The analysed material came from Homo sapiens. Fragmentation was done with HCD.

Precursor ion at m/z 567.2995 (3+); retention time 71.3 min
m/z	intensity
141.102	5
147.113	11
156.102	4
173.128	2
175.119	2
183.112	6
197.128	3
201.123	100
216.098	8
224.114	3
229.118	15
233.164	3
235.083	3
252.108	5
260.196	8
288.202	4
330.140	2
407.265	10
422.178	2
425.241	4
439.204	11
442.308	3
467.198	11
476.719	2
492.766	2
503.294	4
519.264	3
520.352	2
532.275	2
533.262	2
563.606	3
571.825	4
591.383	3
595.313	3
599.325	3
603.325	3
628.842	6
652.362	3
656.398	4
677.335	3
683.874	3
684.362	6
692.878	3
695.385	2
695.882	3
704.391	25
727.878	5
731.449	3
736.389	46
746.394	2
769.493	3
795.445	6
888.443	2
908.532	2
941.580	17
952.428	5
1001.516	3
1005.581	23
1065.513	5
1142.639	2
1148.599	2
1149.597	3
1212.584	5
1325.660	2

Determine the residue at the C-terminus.
Lysine, K.

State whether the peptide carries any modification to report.
Yes. To report: oxidation on M10.

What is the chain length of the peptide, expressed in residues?
The peptide has 15 residues.

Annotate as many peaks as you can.
a2 = 201.12 | y13²⁺ = 736.39 | y13-CH4SO²⁺ = 704.39 | y9 = 1005.58 | y9-CH4SO = 941.58 | b2 = 229.12 | internal-SQNH = 467.20 | y1 = 147.11 | y3 = 407.27 | y2 = 260.20 | internal-SQ = 216.10 | y11²⁺ = 628.84 | y7 = 795.45 | y12-NH3²⁺ = 684.36 | y13-NH3²⁺ = 727.88 | internal-NH = 252.11 | y10²⁺ = 571.83 | y9²⁺ = 503.29 | y7-CH4SO = 731.45 | y5 = 591.38 | internal-NH-CO = 224.11 | y12²⁺ = 692.88 | internal-PLGM[Oxidation]AI = 599.33 | y4 = 520.35 | y8 = 908.53 | y10 = 1142.64 | internal-SQN = 330.14

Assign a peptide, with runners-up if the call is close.
* DLSQNHPLGM[Oxidation]AIFLK (prob. 0.99)